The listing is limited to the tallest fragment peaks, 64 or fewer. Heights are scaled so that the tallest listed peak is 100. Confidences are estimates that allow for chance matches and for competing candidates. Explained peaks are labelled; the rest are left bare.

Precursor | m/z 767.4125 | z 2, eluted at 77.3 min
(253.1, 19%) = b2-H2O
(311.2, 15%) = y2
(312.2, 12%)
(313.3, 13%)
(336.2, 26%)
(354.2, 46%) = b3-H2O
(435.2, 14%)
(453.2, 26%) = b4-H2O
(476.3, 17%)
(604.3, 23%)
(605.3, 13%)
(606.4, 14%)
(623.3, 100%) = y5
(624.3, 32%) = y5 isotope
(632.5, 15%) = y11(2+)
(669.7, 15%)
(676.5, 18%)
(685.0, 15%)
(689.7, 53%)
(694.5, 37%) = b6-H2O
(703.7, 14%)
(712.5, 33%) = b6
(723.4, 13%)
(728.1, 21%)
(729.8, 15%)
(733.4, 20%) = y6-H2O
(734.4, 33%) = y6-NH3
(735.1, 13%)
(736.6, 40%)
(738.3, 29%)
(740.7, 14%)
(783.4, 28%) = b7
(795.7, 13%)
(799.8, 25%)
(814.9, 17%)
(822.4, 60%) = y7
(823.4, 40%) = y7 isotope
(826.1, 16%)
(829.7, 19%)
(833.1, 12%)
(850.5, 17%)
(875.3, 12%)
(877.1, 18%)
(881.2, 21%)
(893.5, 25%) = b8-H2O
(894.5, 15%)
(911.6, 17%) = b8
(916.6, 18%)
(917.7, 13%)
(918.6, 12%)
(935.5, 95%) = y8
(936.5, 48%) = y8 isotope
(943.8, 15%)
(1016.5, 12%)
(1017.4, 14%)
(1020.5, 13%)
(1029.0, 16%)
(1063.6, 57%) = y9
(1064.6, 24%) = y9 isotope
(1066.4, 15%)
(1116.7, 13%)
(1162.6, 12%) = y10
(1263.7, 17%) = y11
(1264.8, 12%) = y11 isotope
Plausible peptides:
- [Acetyl]-DLTVKLAKPTNYE: fairly confident, 85%
Monoisotopic mass: 1532.8086 Da
Share of listed intensity explained: 53%
Backbone bonds with an ion: 8 of 12
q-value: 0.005
Observed mass: 1532.810 Da
Stretches of unproven order: D1-L2, P9-N11, Y12-E13

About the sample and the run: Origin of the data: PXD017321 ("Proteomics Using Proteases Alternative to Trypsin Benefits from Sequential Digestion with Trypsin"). Taxonomy: Schizosaccharomyces pombe OY26. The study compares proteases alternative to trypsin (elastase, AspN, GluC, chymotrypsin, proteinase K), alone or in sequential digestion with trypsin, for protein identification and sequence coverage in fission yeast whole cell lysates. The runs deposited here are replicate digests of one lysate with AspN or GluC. Experimental condition: strain: oy26; material: whole cell lysate; extract: in-gel digest with AspN. Proteins were proteolysed with Asp-N. Instrument = LTQ Orbitrap Elite; fragmentation = CID. Fragment m/z values are accurate only to about 0.5.